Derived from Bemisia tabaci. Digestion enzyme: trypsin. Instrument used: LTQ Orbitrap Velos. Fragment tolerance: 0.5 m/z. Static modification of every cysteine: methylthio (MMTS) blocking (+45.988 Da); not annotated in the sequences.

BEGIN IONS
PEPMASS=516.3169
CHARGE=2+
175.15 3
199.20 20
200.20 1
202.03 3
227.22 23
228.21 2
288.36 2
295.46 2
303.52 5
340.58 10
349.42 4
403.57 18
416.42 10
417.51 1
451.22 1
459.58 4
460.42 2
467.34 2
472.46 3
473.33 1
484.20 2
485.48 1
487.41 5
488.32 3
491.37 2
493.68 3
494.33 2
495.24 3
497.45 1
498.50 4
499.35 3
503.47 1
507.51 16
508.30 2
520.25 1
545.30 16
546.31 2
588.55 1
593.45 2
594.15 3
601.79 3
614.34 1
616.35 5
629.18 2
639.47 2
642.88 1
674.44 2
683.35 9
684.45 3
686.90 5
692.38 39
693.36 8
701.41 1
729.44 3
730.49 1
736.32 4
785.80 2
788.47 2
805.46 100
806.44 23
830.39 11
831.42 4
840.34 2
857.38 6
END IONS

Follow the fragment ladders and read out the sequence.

The precursor ion (m/z 516.3169, charge 2+) has a neutral mass of 1030.619 Da.

Starting from water plus a proton (19.018), the y series reads from the C-terminus:
y1 175.15: +156.13 = R
y3 416.42: +241.27 = possibly K/Q + L/I (order not shown)
y4 545.30: +128.88 = E
y5 692.38: +147.08 = F
y6 805.46: +113.08 = L/I
Going from the last y ion to the whole peptide (MH+): 226.17 = possibly E + P, or L/I + L/I (order not shown)

b fragments, read from the N-terminus, starting with one proton (1.007):
b2 227.22: +226.21 = possibly E + P, or L/I + L/I (order not shown)
b4 487.41: +260.19 = possibly E + M, or F + L/I, or L/I + M(+15.99), or P + Y (order not shown)
b5 616.35: +128.94 = E
b6 729.44: +113.09 = L/I
Subtracting water and the last b ion from MH+: 284.18 = possibly F + H, or H + M(+15.99), or K/Q + R (order not shown)

The complement of y 175.15 lies 128.04 from b 729.44: K/Q

What the steps support is [gap 226.21]LFEL(K/Q)R; they leave the rest open. I and L are not distinguished.

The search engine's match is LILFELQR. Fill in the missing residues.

LI accounts for the 226.21 gap (calc. 226.168).
Peptide mass: 1030.618 Da (calculated).

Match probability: 99%
Assigned peaks:
175.15 y1
199.20 a2
227.22 b2
403.57 y6^2+
416.42 y3
417.51 y3 M+1
487.41 b4
507.51 p-H2O^2+
545.30 y4
546.31 y4 M+1
616.35 b5
674.44 y5-H2O
692.38 y5
693.36 y5 M+1
729.44 b6
730.49 b6 M+1
805.46 y6
806.44 y6 M+1